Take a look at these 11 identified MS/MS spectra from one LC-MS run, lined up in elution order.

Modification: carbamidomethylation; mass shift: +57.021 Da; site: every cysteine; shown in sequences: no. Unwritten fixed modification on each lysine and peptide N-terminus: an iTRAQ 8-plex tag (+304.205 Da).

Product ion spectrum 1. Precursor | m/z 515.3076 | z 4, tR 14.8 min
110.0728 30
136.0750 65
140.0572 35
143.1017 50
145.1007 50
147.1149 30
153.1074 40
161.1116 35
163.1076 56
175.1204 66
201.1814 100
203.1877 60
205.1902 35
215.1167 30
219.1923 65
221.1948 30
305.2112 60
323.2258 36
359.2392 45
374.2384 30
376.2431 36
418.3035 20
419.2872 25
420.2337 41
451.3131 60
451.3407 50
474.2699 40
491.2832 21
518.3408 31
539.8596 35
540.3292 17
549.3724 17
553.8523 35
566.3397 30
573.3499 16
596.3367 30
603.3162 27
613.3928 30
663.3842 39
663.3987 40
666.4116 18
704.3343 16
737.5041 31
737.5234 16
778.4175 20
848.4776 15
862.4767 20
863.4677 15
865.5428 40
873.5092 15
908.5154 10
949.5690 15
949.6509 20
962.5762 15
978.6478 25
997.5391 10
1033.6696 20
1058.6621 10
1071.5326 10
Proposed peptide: KQIGAFAAPDK 0.90
Elemental formula: C73[13C]21H156N23[15N]3O24
Monoisotopic mass: 2057.2401 Da
Explained intensity: 16%
Backbone bonds with an ion: 7 of 10
Assigned peaks:
305.2112: tag ion
451.3131: y1
518.3408: b4^2+
553.8523: b5^2+
566.3397: y2
663.3987: y3
737.5041: b1
978.6478: b3

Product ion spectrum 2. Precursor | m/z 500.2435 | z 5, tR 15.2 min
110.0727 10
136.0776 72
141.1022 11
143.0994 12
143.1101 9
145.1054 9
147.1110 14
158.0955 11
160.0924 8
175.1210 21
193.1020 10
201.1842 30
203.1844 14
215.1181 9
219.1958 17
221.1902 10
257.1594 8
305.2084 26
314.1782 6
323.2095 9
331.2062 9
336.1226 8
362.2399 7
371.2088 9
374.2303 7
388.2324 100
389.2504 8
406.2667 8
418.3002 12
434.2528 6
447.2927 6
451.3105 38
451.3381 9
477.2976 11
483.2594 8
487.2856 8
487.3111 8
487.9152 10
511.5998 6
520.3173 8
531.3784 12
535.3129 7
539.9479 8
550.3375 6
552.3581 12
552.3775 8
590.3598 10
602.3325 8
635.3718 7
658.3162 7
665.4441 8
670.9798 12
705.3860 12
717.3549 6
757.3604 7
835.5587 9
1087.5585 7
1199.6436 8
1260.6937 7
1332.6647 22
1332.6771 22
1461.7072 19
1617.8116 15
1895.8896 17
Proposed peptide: REDENRLDEVGYDDVGGVR 0.95
Elemental formula: C96[13C]7H165N32[15N]O39
Monoisotopic mass: 2496.2148 Da
Explained intensity: 46%
Backbone bonds with an ion: 11 of 18
Assigned peaks:
136.0776: Y immonium
158.0955: y1-NH3
175.1210: y1
257.1594: y2-NH3
314.1782: y3-NH3
331.2062: y3
336.1226: internal GYD
371.2088: y4-NH3
388.2324: y4
487.9152: b9^3+
539.9479: b11^3+
590.3598: b2
602.3325: y6
670.9798: b14^3+
705.3860: b3
717.3549: y7
1087.5585: b6-NH3
1199.6436: b7-H2O
1332.6771: b8
1461.7072: b9
1617.8116: b11
1895.8896: b13

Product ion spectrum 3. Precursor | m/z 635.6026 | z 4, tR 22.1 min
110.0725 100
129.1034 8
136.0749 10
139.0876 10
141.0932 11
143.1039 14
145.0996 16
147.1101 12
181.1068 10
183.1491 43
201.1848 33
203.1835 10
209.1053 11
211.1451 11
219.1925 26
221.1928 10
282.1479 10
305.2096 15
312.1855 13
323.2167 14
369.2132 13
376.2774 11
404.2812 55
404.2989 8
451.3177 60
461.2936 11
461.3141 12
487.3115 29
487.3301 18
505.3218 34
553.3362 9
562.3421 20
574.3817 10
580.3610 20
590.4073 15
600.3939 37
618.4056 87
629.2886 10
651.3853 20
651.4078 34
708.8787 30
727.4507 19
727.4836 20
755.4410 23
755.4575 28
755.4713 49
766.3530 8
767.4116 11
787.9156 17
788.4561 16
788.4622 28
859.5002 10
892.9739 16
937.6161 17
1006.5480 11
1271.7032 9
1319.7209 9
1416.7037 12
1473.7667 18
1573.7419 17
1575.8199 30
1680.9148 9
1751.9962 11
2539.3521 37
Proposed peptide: VTLHPITGPPSEFAHAEK 0.99
Elemental formula: C102[13C]14H183N29[15N]2O32
Monoisotopic mass: 2538.4056 Da
Explained intensity: 58%
Backbone bonds with an ion: 13 of 17
Assigned peaks:
110.0725: H immonium
181.1068: internal AH-CO
183.1491: internal PI-CO
209.1053: internal AH
211.1451: internal PI
369.2132: internal PITG
404.2812: b1
451.3177: y1
487.3115: b2-H2O
505.3218: b2
553.3362: b8-H2O^2+
562.3421: b8^2+
580.3610: y2
590.4073: a3
600.3939: b3-H2O
618.4056: b3
629.2886: internal PPSEFA
651.4078: y3
708.8787: y10^2+
755.4713: b4
787.9156: y12^2+
788.4561: y4
859.5002: y5
892.9739: y14^2+
1006.5480: y6
1473.7667: y11
1680.9148: b13
1751.9962: b14

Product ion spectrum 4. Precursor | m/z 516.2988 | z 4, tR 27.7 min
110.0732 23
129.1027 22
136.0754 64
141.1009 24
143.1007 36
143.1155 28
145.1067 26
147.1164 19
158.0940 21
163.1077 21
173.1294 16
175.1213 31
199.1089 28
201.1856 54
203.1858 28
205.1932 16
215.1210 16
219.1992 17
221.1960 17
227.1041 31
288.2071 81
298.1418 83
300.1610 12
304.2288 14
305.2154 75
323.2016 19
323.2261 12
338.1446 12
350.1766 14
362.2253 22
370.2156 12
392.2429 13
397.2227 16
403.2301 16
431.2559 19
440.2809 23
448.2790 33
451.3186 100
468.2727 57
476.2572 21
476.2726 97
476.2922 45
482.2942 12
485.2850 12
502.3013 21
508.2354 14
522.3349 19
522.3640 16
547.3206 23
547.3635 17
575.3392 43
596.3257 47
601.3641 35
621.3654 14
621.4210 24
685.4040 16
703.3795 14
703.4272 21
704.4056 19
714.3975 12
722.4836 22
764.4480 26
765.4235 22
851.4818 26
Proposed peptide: GNVQPEAVLQTVAK 0.90
Elemental formula: C77[13C]14H156N24[15N]2O27
Monoisotopic mass: 2061.2044 Da
Explained intensity: 19%
Backbone bonds with an ion: 6 of 13
Source protein: HMA domain-containing protein (Ahy_B02g059710, A0A445AH09)
Assigned peaks:
448.2790: a2
451.3186: y1
476.2726: b2
522.3640: y2
575.3392: b3
621.4210: y3
685.4040: b4-H2O
722.4836: y4

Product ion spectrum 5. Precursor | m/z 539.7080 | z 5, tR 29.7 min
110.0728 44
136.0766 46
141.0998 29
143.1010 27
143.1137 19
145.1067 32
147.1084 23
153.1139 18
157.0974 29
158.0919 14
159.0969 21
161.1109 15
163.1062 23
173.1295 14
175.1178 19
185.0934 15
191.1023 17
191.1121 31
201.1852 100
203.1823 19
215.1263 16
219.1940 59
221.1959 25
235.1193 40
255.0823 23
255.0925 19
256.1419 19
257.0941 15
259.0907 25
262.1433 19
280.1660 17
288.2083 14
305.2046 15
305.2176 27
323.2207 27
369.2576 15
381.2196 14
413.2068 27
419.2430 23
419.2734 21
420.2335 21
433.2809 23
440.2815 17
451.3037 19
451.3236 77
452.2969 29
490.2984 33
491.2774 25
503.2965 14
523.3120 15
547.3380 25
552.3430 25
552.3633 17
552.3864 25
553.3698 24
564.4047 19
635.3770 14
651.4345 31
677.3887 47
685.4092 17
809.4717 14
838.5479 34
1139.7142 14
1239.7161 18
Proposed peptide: KTPASFEPSIDYVVTK 0.90
Elemental formula: C103[13C]21H200N27[15N]3O35
Monoisotopic mass: 2693.5408 Da
Explained intensity: 16%
Backbone bonds with an ion: 7 of 15
Assigned peaks:
136.0766: Y immonium
369.2576: b1^2+
451.3236: y1
547.3380: b5^2+
552.3633: y2
651.4345: y3
685.4092: b7^2+
838.5479: b2

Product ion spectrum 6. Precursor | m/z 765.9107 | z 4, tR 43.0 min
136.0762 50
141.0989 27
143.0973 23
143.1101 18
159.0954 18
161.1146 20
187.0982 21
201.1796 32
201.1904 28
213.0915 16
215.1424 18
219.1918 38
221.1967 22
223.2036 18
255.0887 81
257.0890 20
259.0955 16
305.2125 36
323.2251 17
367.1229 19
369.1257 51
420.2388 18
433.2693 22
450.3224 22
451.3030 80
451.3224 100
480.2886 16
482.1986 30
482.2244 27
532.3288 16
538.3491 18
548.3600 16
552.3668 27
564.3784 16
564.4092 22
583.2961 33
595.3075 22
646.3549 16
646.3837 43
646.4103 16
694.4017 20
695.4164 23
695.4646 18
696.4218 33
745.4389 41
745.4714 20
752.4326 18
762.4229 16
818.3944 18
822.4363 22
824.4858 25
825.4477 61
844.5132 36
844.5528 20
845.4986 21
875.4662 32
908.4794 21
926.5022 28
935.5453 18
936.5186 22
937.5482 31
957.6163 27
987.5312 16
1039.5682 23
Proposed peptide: AGVNVVILDSSQGNSSYQLEMIK 0.90
Elemental formula: C119[13C]14H222N34[15N]2O43S
Monoisotopic mass: 3059.6423 Da
Explained intensity: 23%
Backbone bonds with an ion: 8 of 22
Assigned peaks:
136.0762: Y immonium
305.2125: tag ion
433.2693: b2
451.3224: y1
564.4092: y2
646.3837: b4
745.4389: b5
824.4858: y4
844.5132: b6
957.6163: b7

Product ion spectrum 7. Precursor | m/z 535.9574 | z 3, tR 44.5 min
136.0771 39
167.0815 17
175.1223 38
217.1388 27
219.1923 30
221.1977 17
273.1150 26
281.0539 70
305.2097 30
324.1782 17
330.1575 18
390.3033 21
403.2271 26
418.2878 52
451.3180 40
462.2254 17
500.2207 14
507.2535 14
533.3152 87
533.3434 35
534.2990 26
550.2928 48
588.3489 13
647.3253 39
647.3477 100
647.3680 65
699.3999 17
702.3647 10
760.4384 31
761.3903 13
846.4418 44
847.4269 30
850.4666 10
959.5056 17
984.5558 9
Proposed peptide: LDPSELPFLDR 0.99
Elemental formula: C66[13C]7H116N17[15N]O22
Monoisotopic mass: 1604.8717 Da
Explained intensity: 49%
Backbone bonds with an ion: 7 of 10
Assigned peaks:
175.1223: y1
273.1150: y2-NH3
305.2097: tag ion
324.1782: y5^2+
390.3033: a1
403.2271: y3
418.2878: b1
533.3152: b2
550.2928: y4
647.3477: y5
699.3999: b4-H2O
760.4384: y6
846.4418: b5

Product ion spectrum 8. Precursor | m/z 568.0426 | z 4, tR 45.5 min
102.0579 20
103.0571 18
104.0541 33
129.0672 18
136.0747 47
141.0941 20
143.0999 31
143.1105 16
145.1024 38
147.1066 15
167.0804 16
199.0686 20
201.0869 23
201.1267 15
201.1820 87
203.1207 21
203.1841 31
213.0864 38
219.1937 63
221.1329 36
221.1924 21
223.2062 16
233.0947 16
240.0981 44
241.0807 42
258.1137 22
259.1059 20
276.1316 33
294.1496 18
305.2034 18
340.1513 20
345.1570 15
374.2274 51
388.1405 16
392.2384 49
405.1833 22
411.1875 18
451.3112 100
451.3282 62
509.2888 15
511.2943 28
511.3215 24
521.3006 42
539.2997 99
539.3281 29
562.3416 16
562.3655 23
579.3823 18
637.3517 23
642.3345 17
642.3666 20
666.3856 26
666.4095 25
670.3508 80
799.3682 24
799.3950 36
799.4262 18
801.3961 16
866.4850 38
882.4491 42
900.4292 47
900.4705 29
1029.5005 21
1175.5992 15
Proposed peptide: SFMETFQEVAESQK 0.99
Elemental formula: C86[13C]14H157N23[15N]2O32S
Monoisotopic mass: 2268.1558 Da
Explained intensity: 35%
Backbone bonds with an ion: 8 of 13
Assigned peaks:
104.0541: M immonium
392.2384: b1
451.3112: y1
511.3215: a2
521.3006: b2-H2O
539.2997: y7-NH3^2+
562.3416: y2-NH3
579.3823: y2
642.3666: a3
666.4095: y3
670.3508: b3
799.3950: b4
866.4850: y5
882.4491: b5-H2O
900.4292: b5
1029.5005: b6-H2O

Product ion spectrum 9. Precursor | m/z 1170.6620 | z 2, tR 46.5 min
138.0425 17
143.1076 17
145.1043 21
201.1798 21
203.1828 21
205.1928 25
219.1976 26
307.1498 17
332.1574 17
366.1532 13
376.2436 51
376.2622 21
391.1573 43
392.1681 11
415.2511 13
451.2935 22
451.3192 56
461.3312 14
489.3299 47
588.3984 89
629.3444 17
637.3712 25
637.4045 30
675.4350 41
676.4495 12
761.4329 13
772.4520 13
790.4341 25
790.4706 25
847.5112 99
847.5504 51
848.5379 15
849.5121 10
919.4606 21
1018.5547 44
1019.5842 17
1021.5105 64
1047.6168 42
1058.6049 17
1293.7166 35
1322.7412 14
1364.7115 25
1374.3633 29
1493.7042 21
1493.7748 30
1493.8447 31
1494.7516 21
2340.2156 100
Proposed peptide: ALVSDEVFQAEPIWK 0.99
Elemental formula: C95[13C]14H170N24[15N]2O30
Monoisotopic mass: 2339.2987 Da
Explained intensity: 42%
Backbone bonds with an ion: 11 of 14
Assigned peaks:
376.2436: b1
451.3192: y1
461.3312: a2
489.3299: b2
588.3984: b3
637.4045: y2
675.4350: b4
772.4520: b5-H2O
790.4706: b5
847.5504: y4
1018.5547: b7
1047.6168: y6
1293.7166: b9
1322.7412: y8
1364.7115: b10
1493.7748: b11

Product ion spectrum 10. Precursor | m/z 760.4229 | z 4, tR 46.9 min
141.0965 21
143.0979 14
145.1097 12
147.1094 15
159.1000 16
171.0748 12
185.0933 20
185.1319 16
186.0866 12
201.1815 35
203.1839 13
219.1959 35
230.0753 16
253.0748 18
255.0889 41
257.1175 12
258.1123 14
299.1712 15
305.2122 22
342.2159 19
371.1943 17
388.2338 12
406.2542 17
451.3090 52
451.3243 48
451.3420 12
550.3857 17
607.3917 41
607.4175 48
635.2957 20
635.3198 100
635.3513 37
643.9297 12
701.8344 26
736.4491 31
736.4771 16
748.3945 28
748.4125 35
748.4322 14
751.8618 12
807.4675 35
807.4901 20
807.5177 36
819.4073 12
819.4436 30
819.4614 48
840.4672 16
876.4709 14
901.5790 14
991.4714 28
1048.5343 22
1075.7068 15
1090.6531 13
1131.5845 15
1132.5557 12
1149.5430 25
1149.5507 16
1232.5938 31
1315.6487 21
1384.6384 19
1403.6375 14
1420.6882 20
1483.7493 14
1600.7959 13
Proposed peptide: TNDLAGDGTTTSVVLAQGLIAEGVK 0.99
Elemental formula: C117[13C]14H224N34[15N]2O45
Monoisotopic mass: 3037.6757 Da
Explained intensity: 36%
Backbone bonds with an ion: 12 of 24
Assigned peaks:
230.0753: internal GDG
299.1712: internal QGL
305.2122: tag ion
371.1943: internal IAEG
406.2542: b1
451.3243: y1
550.3857: y2
607.4175: y3
635.3198: b3
736.4491: y4
748.4125: b4
807.4901: y5
819.4436: b5
876.4709: b6
1048.5343: b8
1132.5557: b9-NH3
1149.5507: b9
1232.5938: b10-H2O
1420.6882: b12-H2O

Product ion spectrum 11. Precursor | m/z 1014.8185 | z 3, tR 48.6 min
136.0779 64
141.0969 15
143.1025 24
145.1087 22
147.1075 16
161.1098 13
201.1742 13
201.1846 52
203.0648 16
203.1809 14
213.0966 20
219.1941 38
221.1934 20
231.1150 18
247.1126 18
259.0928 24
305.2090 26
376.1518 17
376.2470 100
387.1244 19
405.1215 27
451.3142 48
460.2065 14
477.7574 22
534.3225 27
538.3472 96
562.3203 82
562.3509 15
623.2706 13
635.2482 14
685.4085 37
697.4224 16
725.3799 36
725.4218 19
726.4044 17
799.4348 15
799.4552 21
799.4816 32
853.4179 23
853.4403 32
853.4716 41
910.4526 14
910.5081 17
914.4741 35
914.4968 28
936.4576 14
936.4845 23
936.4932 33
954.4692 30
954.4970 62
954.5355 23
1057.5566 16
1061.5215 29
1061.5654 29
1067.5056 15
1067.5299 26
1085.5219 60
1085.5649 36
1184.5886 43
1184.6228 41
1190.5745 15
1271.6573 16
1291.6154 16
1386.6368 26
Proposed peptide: AWYQTMVSDSDYTEFDNFSK 0.99
Elemental formula: C123[13C]14H196N30[15N]2O44S
Monoisotopic mass: 3041.4214 Da
Explained intensity: 53%
Backbone bonds with an ion: 17 of 19
Assigned peaks:
136.0779: Y immonium
203.0648: internal SD
231.1150: internal MV
305.2090: tag ion
376.2470: b1
405.1215: internal SDSD
451.3142: y1
534.3225: a2
538.3472: y2
562.3203: b2
685.4085: y3
725.3799: b3
799.4552: y4
853.4403: b4
914.4968: y5
936.4845: b5-H2O
954.4970: b5
1061.5654: y6
1067.5299: b6-H2O
1085.5219: b6
1184.6228: b7
1190.5745: y7
1271.6573: b8
1291.6154: y8
1386.6368: b9

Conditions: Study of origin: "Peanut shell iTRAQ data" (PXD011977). The specimen is from Arachis hypogaea. Sample details: run type: fraction series; material: shell; extract: high-pH reversed-phase peptide fraction; itraq channels: mixed treatment conditions. Peptides were produced with trypsin as the protease. The measurements were made on TripleTOF 5600.